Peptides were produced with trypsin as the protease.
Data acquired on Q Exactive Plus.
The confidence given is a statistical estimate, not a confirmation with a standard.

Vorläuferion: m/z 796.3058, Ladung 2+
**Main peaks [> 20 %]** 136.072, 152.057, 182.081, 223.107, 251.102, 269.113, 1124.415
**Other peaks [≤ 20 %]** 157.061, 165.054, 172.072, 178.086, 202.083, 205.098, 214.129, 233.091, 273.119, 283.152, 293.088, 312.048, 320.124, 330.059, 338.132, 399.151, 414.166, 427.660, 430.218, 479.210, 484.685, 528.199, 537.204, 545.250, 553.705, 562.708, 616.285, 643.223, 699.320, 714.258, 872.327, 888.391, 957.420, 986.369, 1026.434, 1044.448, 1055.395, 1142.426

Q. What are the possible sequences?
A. RGS(+79.97)FDATGNSSYSY (prob. 99%)

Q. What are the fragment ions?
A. 172.07 internal GN, 182.08 y1, 202.08 internal NS, 214.13 b2, 251.10 y2-H2O, 269.11 y2, 273.12 internal TGN, 283.15 b3-H3PO4, 320.12 internal SSY-H2O, 338.13 internal SSY, 399.15 b7-H2O²⁺, 414.17 y3-H2O, 427.66 b8-H2O²⁺, 430.22 b4-H3PO4, 484.69 b9-H2O²⁺, 528.20 b4, 537.20 b10²⁺, 545.25 b5-H3PO4, 616.29 b6-H3PO4, 643.22 b5, 714.26 b6, 872.33 b8, 888.39 b9-H3PO4, 986.37 b9, 1055.40 b10-H2O, 1142.43 b11-H2O

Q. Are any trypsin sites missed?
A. The peptide has 1, after R1.

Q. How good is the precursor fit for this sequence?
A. Referenced to the computed m/z of 796.3067, the error is -1.1 ppm.

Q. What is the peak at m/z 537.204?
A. Ion: b10²⁺. m/z: 537.204. Corresponds to the first 10 residues (RGSFDATGNS), charge 2+.